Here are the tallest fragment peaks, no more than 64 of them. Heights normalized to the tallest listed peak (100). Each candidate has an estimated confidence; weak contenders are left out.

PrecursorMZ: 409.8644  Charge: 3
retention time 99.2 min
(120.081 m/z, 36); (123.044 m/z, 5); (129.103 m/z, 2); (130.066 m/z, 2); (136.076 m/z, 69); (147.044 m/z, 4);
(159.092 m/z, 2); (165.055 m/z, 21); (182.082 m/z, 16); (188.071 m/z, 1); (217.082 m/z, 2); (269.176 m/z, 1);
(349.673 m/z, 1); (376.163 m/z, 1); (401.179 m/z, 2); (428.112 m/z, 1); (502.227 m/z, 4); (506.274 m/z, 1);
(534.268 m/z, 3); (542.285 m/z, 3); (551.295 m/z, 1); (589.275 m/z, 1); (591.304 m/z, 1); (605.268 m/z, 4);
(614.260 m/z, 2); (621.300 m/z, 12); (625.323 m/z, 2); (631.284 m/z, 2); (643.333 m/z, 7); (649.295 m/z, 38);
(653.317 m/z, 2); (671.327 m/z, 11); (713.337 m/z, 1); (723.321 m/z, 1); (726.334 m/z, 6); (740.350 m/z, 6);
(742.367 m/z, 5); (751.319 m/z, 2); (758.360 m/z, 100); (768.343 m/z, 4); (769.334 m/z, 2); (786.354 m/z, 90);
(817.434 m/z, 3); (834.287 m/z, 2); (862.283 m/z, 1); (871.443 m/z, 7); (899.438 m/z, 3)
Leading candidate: DERTFHIFY
P(correct): 99%
Mods: none; Calculated mass: 1226.5720 Da; Share of listed intensity explained: 79%; Bond coverage: 6 of 8; Measured neutral mass: 1226.571 Da; Order not shown by the fragments: D1-R3
Annotation:
(120.081 m/z, 36) (Imm-F); (123.044 m/z, 5) (none); (129.103 m/z, 2) (none); (130.066 m/z, 2) (none); (136.076 m/z, 69) (Imm-Y); (147.044 m/z, 4) (none);
(159.092 m/z, 2) (none); (165.055 m/z, 21) (none); (182.082 m/z, 16) (y1); (188.071 m/z, 1) (none); (217.082 m/z, 2) (a2); (269.176 m/z, 1) (none);
(349.673 m/z, 1) (none); (376.163 m/z, 1) (none); (401.179 m/z, 2) (b3); (428.112 m/z, 1) (none); (502.227 m/z, 4) (b4); (506.274 m/z, 1) (none);
(534.268 m/z, 3) (internal ERTF); (542.285 m/z, 3) (internal RTFH); (551.295 m/z, 1) (none); (589.275 m/z, 1) (none); (591.304 m/z, 1) (none); (605.268 m/z, 4) (none);
(614.260 m/z, 2) (none); (621.300 m/z, 12) (a5); (625.323 m/z, 2) (none); (631.284 m/z, 2) (b5-H2O); (643.333 m/z, 7) (none); (649.295 m/z, 38) (b5);
(653.317 m/z, 2) (none); (671.327 m/z, 11) (none); (713.337 m/z, 1) (none); (723.321 m/z, 1) (none); (726.334 m/z, 6) (none); (740.350 m/z, 6) (none);
(742.367 m/z, 5) (none); (751.319 m/z, 2) (none); (758.360 m/z, 100) (a6); (768.343 m/z, 4) (b6-H2O); (769.334 m/z, 2) (b6-NH3); (786.354 m/z, 90) (b6);
(817.434 m/z, 3) (none); (834.287 m/z, 2) (none); (862.283 m/z, 1) (none); (871.443 m/z, 7) (a7); (899.438 m/z, 3) (b7)

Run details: Sample source (organism): Homo sapiens. Conditions of this sample: material: lung tumor tissue; clinical group: non-small cell lung carcinoma; extract: MHC class I immunoprecipitation (W6/32), eluted peptides. No protease was added before measurement. These spectra were measured on orbitrap.